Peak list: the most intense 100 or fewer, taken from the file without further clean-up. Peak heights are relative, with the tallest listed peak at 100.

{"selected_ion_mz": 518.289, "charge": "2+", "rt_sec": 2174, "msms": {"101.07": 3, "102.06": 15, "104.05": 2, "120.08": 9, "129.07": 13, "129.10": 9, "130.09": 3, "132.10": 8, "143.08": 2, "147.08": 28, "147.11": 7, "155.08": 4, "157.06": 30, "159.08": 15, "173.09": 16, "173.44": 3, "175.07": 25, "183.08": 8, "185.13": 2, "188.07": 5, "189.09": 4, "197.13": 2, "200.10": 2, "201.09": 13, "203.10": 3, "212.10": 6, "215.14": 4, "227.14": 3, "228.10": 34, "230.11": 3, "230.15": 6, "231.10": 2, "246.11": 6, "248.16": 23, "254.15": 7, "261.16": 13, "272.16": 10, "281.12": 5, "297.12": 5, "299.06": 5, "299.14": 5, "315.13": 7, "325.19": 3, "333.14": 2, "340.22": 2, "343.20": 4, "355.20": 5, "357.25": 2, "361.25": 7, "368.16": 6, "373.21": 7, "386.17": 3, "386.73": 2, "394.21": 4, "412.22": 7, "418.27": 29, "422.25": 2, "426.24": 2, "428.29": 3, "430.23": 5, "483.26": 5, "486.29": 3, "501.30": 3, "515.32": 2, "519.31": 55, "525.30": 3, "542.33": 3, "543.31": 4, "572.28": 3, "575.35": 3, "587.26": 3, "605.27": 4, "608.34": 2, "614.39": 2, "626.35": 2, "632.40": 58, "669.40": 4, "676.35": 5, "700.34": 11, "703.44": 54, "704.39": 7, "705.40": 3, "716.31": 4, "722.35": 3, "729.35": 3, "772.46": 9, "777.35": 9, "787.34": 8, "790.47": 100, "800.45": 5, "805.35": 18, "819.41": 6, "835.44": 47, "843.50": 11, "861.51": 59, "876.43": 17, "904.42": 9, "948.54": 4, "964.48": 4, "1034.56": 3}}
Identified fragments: {"790.47": "y(8)", "861.51": "y(9)", "632.40": "y(6)", "703.44": "y(7)", "228.10": "b(3)-H2O", "157.06": "b(2)-H2O", "418.27": "y(4)", "147.08": "a(2)", "175.07": "b(2)", "248.16": "y(2)", "159.08": "internal-SA", "843.50": "y(9)-H2O", "272.16": "internal-SAL", "772.46": "y(8)-H2O", "129.10": "y(1)-H2O", "147.11": "y(1)", "254.15": "internal-SAL-H2O", "361.25": "y(3)", "315.13": "b(4)-H2O", "373.21": "internal-SALT", "212.10": "internal-ASA-H2O", "230.15": "y(2)-H2O", "246.11": "b(3)", "343.20": "internal-ASAL", "215.14": "internal-LT", "948.54": "y(10)", "386.17": "b(5)-H2O", "501.30": "y(5)-H2O", "130.09": "y(1)-NH3", "230.11": "internal-ASA", "614.39": "y(6)-H2O", "333.14": "b(4)", "422.25": "y(9)-H2O^2", "197.13": "internal-LT-H2O", "185.13": "internal-AL", "386.73": "y(8)-H2O^2"}
Putative peptide: SSASALTGLTK, confident
PTMs: none | Chemical formula: C43H78N12O17 | Calculated monoisotopic mass: 1034.5608 Da | Intensity explained: 57% | Backbone bonds with an ion: 9 of 10 | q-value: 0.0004 | Protein match: Integrator complex subunit 1 (INTS1, Q8N201)
Probably mixed in: AEMERTSVL, 2+, precursor 518.26. Ions: y(1) 132.10, b(2) 201.09, y(5) 575.35, y(6) 704.39, b(7) 805.35, y(7) 835.44, b(8) 904.42, y(8) 964.48

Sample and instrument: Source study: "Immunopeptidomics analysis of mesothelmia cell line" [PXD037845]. The biological source of the sample is Homo sapiens. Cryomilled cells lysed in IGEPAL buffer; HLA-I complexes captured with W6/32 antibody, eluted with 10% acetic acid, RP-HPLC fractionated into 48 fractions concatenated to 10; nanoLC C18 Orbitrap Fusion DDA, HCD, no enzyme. Measurement was carried out with no protease digestion. Data acquired on Orbitrap Fusion.